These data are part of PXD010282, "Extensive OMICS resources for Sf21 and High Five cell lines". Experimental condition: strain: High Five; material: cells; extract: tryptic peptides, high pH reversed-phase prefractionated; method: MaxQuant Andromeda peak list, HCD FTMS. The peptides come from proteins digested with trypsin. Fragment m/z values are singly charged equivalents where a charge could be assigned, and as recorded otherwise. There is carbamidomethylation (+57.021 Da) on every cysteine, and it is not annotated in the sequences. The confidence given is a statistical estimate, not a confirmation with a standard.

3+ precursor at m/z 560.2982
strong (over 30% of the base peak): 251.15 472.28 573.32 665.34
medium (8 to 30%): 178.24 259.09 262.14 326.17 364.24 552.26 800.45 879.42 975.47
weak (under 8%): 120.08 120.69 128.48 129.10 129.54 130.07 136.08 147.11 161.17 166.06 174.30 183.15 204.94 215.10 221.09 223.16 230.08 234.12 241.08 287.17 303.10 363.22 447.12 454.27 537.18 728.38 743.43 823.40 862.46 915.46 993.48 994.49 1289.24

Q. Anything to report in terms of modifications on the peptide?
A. No reportable modification.

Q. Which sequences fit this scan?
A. IHLWDVDGGLTPIDK
Estimated confidence: 99%

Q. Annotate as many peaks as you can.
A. 129.10 y1-H2O; 147.11 y1; 215.10 int. DV; 223.16 a2; 230.08 int. DGG; 251.15 b2; 262.14 y2; 287.17 y5 2+; 326.17 int. PID; 363.22 y7-H2O 2+; 364.24 b3; 454.27 y4-H2O; 472.28 y4; 552.26 int. HLWD; 573.32 y5; 665.34 b5; 743.43 y7; 800.45 y8; 975.47 b9-H2O; 993.48 b9; 994.49 b9 13C

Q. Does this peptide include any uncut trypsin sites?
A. Missed sites: 0.